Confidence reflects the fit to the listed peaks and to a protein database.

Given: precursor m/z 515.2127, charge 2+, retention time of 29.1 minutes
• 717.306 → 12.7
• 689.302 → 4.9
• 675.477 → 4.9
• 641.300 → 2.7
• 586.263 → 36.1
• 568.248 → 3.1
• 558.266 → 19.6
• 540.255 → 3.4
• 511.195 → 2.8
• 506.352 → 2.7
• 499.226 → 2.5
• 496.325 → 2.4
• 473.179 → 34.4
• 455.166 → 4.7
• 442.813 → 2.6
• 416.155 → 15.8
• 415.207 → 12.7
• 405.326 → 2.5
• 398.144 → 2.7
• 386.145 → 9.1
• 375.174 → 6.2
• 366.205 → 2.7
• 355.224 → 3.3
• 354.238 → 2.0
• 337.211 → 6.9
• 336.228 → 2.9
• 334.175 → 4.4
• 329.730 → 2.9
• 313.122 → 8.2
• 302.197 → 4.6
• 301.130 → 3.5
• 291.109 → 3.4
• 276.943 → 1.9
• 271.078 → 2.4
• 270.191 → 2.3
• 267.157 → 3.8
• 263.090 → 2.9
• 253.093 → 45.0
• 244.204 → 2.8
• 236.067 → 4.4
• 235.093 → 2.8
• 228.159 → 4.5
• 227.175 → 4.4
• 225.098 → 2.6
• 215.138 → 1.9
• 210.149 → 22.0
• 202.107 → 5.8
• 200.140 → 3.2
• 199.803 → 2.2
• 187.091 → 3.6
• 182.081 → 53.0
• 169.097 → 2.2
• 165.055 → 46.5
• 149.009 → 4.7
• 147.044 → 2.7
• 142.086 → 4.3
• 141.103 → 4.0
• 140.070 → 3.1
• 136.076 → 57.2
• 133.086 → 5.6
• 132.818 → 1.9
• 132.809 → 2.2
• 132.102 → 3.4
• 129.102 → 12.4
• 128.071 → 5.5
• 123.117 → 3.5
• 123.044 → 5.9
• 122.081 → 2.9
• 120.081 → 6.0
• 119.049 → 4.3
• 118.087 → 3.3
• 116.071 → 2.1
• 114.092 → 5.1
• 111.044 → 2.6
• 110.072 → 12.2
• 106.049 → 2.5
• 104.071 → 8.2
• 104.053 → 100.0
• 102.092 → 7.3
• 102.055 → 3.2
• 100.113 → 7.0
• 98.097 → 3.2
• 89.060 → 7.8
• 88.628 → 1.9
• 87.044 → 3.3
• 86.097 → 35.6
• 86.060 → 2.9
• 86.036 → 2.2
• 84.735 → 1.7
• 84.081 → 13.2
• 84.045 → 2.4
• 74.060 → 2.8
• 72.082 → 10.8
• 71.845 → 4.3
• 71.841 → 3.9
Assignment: DHYGIMMY
Assignment confidence: 0.99
Alternatives: none in contention
Modified residues: none | Mass error: +1.2 ppm | Share of listed intensity explained: 55% | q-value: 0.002 | Organism: Homo sapiens | Observed mass: 1028.411 Da | Residues whose order the peaks leave open: D1-H2
Annotation: y1 (182.081) | y2 (313.122) | b2 (253.093) | b3 (416.155) | b4 (473.179) | b5 (586.263) | b6 (717.306) | b3-H2O (398.144) | b4-H2O (455.166) | b5-H2O (568.248) | a2 (225.098) | a5 (558.266) | int. MM-CO (235.093) | int. MM (263.090) | int. HY (301.130) | int. YGI (334.175) | imm(L/I) (86.097) | imm(M) (104.053) | imm(H) (110.072) | imm(Y) (136.076)

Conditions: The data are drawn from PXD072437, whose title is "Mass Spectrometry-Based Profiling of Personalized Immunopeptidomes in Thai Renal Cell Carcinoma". Source species: Homo sapiens. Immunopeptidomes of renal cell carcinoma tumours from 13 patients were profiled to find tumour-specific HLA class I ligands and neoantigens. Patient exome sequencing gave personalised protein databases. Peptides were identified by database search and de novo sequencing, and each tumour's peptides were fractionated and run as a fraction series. The sample: material: kidney tumour tissue; clinical group: renal cell carcinoma; extract: HLA class I immunopeptides (W6/32 immunoprecipitation); fraction: 4. Peptides analyzed as is, no protease digest. These spectra were measured on Q Exactive HF.